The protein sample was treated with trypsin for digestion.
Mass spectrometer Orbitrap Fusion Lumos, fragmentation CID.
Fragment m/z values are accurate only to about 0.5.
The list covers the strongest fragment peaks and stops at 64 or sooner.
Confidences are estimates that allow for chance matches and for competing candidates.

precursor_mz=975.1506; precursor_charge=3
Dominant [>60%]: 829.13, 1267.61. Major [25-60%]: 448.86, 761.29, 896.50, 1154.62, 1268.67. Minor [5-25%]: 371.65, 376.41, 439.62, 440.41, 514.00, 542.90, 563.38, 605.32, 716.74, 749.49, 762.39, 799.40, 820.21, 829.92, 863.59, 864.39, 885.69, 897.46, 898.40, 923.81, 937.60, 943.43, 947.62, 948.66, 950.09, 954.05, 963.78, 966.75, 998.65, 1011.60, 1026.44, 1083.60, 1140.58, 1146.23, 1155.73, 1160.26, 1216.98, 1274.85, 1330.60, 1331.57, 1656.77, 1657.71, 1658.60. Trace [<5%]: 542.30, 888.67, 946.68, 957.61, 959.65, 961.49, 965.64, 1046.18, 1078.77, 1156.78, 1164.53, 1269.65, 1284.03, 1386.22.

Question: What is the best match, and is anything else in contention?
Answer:
1. [+229.1629]-GYIWNYGAIPQTW[+3.9949]EDPGHNDK[+229.1629] | 0.90

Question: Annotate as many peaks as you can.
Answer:
m/z 371.65: y4^2
m/z 376.41: y1
m/z 448.86: y6^2
m/z 563.38: b3
m/z 605.32: y3
m/z 749.49: b4
m/z 799.40: y5
m/z 829.13: y12^2
m/z 863.59: b5
m/z 864.39: b5 M+1
m/z 885.69: y13^2
m/z 896.50: y6
m/z 897.46: y6 M+1
m/z 1011.60: y7
m/z 1026.44: b6
m/z 1083.60: b7
m/z 1140.58: y8
m/z 1154.62: b8
m/z 1155.73: b8 M+1
m/z 1160.26: b18^2
m/z 1267.61: b9
m/z 1268.67: b9 M+1
m/z 1274.85: b20^2
m/z 1330.60: y9
m/z 1331.57: y9 M+1
m/z 1656.77: y12
m/z 1657.71: y12 M+1

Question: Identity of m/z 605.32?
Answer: m/z 605.32 = y3; the last 3 residues (NDK), charge 1+.